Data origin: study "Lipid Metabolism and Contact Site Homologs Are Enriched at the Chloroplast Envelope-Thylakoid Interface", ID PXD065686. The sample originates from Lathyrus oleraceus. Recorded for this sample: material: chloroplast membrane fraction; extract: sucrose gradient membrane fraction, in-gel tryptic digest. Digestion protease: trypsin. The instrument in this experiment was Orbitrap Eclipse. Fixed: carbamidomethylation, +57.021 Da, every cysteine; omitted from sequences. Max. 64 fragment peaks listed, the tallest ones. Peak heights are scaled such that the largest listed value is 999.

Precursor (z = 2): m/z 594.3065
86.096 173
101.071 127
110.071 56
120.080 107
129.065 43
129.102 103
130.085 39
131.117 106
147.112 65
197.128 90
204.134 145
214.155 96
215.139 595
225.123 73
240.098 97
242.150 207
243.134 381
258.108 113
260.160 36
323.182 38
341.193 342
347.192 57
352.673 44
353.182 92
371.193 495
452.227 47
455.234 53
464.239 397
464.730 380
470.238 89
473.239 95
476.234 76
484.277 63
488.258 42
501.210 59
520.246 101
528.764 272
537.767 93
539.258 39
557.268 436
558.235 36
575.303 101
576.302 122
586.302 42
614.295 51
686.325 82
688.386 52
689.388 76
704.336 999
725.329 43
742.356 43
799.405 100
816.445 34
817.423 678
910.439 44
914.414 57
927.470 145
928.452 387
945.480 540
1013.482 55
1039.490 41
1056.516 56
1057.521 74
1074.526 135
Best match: LEQLFSEHGK - 99%
Modified residues: none
Elemental formula: C53H82N14O17
Theoretical neutral mass: 1186.5982 Da
Mass error: +0.2 ppm
Bond coverage: 9 of 9
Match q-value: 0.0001
Observed mass: 1186.598 Da
Order taken from the database: none
Fragment ions:
86.096 173 immonium L/I
101.071 127 immonium Q
110.071 56 immonium H
120.080 107 immonium F
129.065 43 n/a
129.102 103 y1-H2O
130.085 39 y1-NH3
131.117 106 n/a
147.112 65 y1
197.128 90 n/a
204.134 145 y2
214.155 96 internal-QL-CO
215.139 595 a2
225.123 73 b2-H2O
240.098 97 internal-EQ-H2O
242.150 207 internal-QL
243.134 381 b2
258.108 113 internal-EQ
260.160 36 n/a
323.182 38 y3-H2O
341.193 342 y3
347.192 57 n/a
352.673 44 y6++
353.182 92 b3-H2O
371.193 495 b3
452.227 47 y4-H2O
455.234 53 n/a
464.239 397 y8-H2O++
464.730 380 y8-NH3++
470.238 89 y4
473.239 95 y8++
476.234 76 n/a
484.277 63 b4
488.258 42 n/a
501.210 59 internal-FSEH
520.246 101 n/a
528.764 272 y9-H2O++
537.767 93 y9++
539.258 39 y5-H2O
557.268 436 y5
558.235 36 n/a
575.303 101 n/a
576.302 122 n/a
586.302 42 n/a
614.295 51 n/a
686.325 82 y6-H2O
688.386 52 n/a
689.388 76 n/a
704.336 999 y6
725.329 43 n/a
742.356 43 n/a
799.405 100 y7-H2O
816.445 34 n/a
817.423 678 y7
910.439 44 n/a
914.414 57 n/a
927.470 145 y8-H2O
928.452 387 y8-NH3
945.480 540 y8
1013.482 55 n/a
1039.490 41 n/a
1056.516 56 y9-H2O
1057.521 74 y9-H2O isotope
1074.526 135 y9